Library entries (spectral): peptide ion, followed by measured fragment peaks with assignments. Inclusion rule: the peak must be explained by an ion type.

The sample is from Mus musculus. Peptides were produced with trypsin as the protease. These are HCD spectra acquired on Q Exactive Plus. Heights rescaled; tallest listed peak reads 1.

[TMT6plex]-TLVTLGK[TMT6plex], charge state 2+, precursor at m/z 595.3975
  230.170, 1.00 (cleaved tag)
  303.223, 0.15 (a1)
  331.218, 0.49 (b1)
  376.275, 0.18 (y1)
  416.307, 0.11 (a2)
  433.297, 0.40 (y2)
  444.302, 0.44 (b2)
  515.377, 0.07 (a3)
  543.370, 0.32 (b3)
  546.381, 0.19 (y3)
  644.418, 0.17 (b4)
  647.428, 0.42 (y4)
  746.497, 0.20 (y5)
  757.501, 0.09 (b5)
  859.580, 0.13 (y6)
Confidence in the match: very strong, 99%

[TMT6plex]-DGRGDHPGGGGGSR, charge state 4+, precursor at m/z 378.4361
  110.071, 0.13 (immonium H)
  155.081, 0.07 (internal-PG)
  158.092, 0.05 (y1-NH3)
  175.118, 0.07 (y1)
  230.169, 0.15 (cleaved tag)
  302.145, 0.03 (y3-NH3)
  322.658, 0.11 (y8^2)
  345.196, 0.09 (b1)
  365.686, 1.00 (b5^2)
  386.176, 0.06 (internal-GRGD)
  425.210, 0.08 (b6-H2O^2)
  433.215, 0.04 (y5)
  434.216, 0.21 (b6^2)
  490.235, 0.13 (y6)
  547.257, 0.35 (y7)
  644.309, 0.02 (y8)
Confidence in the match: very strong, 99%

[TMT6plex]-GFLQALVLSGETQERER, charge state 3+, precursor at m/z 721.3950
  101.071, 0.17 (immonium Q)
  120.081, 0.35 (immonium F)
  175.119, 0.77 (y1)
  230.170, 0.90 (cleaved tag)
  230.634, 0.34 (y3^2)
  287.191, 0.16 (b1)
  304.161, 0.16 (y2)
  409.708, 0.23 (y6^2)
  434.259, 0.43 (b2)
  547.343, 0.46 (b3)
  675.401, 0.65 (b4)
  715.725, 0.13 (precursor-NH3^3)
  746.438, 1.00 (b5)
  859.521, 0.55 (b6)
  958.589, 0.20 (b7)
  987.445, 0.13 (y8-NH3)
  1074.478, 0.24 (y9-NH3)
  1187.564, 0.16 (y10-NH3)
Confidence in the match: very strong, 99%

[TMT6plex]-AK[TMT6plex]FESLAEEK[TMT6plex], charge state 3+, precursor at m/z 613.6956
  230.169, 1.00 (cleaved tag)
  301.206, 0.08 (b1)
  329.735, 0.13 (b2^2)
  376.274, 0.30 (y1)
  467.790, 0.32 (b4^2)
  505.315, 0.21 (y2)
  511.305, 0.32 (b5^2)
  567.847, 0.25 (b6^2)
  603.366, 0.15 (b7^2)
  634.358, 0.17 (y3)
  667.886, 0.12 (b8^2)
  705.395, 0.25 (y4)
  818.476, 0.08 (y5)
  905.510, 0.12 (y6)
Confidence in the match: very strong, 99%